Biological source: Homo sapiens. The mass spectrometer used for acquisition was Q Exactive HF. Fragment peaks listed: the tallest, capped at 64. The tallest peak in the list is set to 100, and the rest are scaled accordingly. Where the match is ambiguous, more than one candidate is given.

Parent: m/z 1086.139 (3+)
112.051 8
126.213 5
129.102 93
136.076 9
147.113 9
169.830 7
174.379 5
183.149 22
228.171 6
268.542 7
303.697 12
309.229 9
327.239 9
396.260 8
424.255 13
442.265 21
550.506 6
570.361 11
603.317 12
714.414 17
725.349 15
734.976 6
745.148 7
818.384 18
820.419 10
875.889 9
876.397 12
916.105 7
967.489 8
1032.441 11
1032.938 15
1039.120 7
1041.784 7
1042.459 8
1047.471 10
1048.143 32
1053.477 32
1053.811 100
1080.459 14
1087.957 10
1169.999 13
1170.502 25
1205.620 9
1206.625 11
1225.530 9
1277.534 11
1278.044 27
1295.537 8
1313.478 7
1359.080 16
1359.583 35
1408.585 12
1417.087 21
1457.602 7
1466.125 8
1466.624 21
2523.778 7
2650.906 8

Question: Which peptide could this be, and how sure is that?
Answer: KVVDYSQFQES[+79.9663]DDADEDYGRDSGPPTKK
Estimated probability: 99%

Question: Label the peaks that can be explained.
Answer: 147.113 is y1, 570.361 is y5, 714.414 is y7, 1205.620 is y11, 603.317 is y11^2, 725.349 is y13^2, 818.384 is y15^2, 875.889 is y16^2, 228.171 is b2, 327.239 is b3, 442.265 is b4, 820.419 is b7, 967.489 is b8, 129.102 is y1-H2O, 1032.441 is y19-H3PO4^2, 1169.999 is y21-H3PO4^2, 1359.080 is y24-H3PO4^2, 1466.125 is y26-H3PO4^2, 309.229 is b3-H2O, 424.255 is b4-H2O, 1053.477 is prec-H3PO4^3, 1080.459 is prec-NH3^3, 136.076 is immonium Y, 876.397 is y16^2+i, 1032.938 is y19-H3PO4^2+i, 1053.811 is prec-H3PO4^3+i, 1170.502 is y21-H3PO4^2+i, 1206.625 is y11+i, 1359.583 is y24-H3PO4^2+i, 1466.624 is y26-H3PO4^2+i

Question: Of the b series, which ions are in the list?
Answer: b2, b3, b4, b7 and b8.